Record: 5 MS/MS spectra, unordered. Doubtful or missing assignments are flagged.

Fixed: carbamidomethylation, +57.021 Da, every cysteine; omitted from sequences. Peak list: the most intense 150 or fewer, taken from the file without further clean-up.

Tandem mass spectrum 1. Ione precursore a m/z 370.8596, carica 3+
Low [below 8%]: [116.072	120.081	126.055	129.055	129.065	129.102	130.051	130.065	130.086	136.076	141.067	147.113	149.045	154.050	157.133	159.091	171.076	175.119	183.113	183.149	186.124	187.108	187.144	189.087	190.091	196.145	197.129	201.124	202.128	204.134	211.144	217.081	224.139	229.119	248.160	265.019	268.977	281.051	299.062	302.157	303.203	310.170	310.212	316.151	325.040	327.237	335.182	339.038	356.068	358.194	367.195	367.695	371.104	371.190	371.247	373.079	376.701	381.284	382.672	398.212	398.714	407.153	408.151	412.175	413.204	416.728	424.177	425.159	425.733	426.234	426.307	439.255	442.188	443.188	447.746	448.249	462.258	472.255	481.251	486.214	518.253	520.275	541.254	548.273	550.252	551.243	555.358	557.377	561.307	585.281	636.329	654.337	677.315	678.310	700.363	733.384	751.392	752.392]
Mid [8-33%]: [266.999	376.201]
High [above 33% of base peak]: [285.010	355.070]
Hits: {"SEVPLVDVTK and an aluminium ion in place of three protons (+23.958 Da), position not fixed by the fragments": "40%"}
Assigned peaks: 217.08 (b2), 129.10 (y1-H2O), 189.09 (a2), 147.11 (y1), 130.09 (y1-NH3), 248.16 (y2), 398.21 (y7²⁺), 316.15 (b3), 447.75 (y8²⁺), 486.21 (y4), 585.28 (y5), 413.20 (b4), 448.25 (y8²⁺ iso1), 398.71 (y7²⁺ iso1), 190.09 (a2 iso1), 116.07 (y2-NH3²⁺)

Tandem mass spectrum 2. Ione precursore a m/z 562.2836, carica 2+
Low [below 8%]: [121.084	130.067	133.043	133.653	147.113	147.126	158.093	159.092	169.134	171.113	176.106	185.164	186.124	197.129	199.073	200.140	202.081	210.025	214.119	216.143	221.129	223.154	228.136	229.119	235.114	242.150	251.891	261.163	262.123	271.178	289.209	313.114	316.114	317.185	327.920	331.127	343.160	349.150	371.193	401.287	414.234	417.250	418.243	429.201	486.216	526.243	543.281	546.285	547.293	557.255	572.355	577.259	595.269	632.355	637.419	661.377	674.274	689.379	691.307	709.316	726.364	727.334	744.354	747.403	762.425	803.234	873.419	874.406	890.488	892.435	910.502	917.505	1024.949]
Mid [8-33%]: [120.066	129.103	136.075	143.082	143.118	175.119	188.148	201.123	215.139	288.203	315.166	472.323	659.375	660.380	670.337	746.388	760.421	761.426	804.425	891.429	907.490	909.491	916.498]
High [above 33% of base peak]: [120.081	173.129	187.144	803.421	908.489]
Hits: {"SLNVESNFIT": "99%"}
Assigned peaks: 120.08 (Imm-F), 173.13 (a2), 120.07 (y1), 215.14 (y2-H2O), 201.12 (b2), 315.17 (b3), 891.43 (b8), 121.08 (Imm-F iso1), 414.23 (b4), 892.44 (b8 iso1), 349.15 (int SNF), 216.14 (y2-H2O iso1), 874.41 (b8-NH3), 313.11 (int ESN-H2O), 543.28 (b5), 331.13 (int ESN), 727.33 (b7-NH3), 526.24 (b5-NH3), 873.42 (b8-H2O), 744.35 (b7), 343.16 (int NVE)

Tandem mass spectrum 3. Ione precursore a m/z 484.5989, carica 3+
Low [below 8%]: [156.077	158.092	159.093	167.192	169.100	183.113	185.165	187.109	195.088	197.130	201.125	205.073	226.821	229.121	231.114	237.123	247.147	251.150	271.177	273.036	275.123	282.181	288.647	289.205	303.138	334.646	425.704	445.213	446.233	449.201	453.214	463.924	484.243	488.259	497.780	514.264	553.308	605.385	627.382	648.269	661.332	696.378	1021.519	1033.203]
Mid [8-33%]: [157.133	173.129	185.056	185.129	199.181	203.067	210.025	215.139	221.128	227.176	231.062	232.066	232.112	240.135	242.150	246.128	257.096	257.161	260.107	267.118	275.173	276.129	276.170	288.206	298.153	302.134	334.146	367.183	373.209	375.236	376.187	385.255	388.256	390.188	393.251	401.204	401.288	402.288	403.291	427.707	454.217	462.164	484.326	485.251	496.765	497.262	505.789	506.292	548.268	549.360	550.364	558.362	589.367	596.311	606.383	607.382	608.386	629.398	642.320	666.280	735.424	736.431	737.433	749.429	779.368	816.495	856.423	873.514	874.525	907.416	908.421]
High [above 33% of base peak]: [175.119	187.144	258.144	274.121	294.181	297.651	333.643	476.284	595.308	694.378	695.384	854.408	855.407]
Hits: {"QRLEDLATLIQK plus an aluminium ion in place of three protons (+23.958 Da), site not determined": "40%"}
Assigned peaks: 333.64 (b5²⁺), 258.14 (y2-NH3), 666.28 (b5), 779.37 (b6), 275.17 (y2), 388.26 (y3), 257.16 (y2-H2O), 334.15 (b5²⁺ iso1), 276.13 (b4²⁺), 390.19 (b6²⁺), 425.70 (b7²⁺), 648.27 (b5-H2O), 334.65 (b5²⁺ iso2)

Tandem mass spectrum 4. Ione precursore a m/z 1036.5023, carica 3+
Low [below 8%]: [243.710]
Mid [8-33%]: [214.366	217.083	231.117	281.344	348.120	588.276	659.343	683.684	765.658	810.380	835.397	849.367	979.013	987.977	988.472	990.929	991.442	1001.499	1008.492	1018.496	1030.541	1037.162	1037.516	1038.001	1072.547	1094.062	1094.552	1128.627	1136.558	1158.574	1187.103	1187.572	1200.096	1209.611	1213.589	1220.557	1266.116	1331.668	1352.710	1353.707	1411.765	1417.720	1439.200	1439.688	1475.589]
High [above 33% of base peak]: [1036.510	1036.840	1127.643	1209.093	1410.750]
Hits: {"VMSEMLTELVPTQAEPADLELLQELNR with a calcium ion in place of two protons (+37.947 Da); the site is not settled": "40%"}
Assigned peaks: 1036.51 (prec³⁺), 1036.84 (prec³⁺ iso1), 1127.64 (y9), 1410.75 (y12), 1209.09 (y21²⁺), 987.98 (y17²⁺), 1439.20 (y25²⁺), 988.47 (y17²⁺ iso1), 1411.77 (y12 iso1), 1094.06 (y19²⁺), 231.12 (b2), 1331.67 (b12), 348.12 (int MSE), 1158.57 (y20²⁺), 217.08 (int SE), 1200.10 (y21-H2O²⁺), 659.34 (y5)

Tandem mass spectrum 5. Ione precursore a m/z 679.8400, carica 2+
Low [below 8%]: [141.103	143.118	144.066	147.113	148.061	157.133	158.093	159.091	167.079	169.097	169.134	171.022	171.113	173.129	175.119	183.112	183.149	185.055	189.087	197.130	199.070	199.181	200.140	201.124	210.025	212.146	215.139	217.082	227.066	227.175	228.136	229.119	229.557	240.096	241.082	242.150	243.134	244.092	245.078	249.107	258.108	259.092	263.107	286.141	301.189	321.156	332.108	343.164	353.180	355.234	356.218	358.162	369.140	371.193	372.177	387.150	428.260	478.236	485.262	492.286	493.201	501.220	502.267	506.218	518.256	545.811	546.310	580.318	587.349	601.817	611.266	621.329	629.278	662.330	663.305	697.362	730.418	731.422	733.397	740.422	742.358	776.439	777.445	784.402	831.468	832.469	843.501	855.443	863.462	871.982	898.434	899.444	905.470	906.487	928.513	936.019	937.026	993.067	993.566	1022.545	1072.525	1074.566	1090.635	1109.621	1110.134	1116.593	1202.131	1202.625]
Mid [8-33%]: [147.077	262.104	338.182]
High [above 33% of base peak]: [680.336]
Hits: {"LEEEQIILEDQ": "99%"}
Assigned peaks: 262.10 (y2), 147.08 (y1), 243.13 (b2), 215.14 (a2), 245.08 (y2-NH3), 372.18 (b3), 742.36 (b6), 244.09 (y2-H2O), 501.22 (b4), 263.11 (y2 iso1), 629.28 (b5), 611.27 (b5-H2O), 855.44 (b7)

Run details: The sample comes from Homo sapiens. Recorded for this sample: strain: HEK293T; material: cells; genotype: overexpression of GFP-USF2; treatment: GFP-Trap pull-down (bait GFP-USF2); extract: GFP-Trap eluate. Digestion enzyme: trypsin. These are HCD spectra acquired on Orbitrap Exploris 240.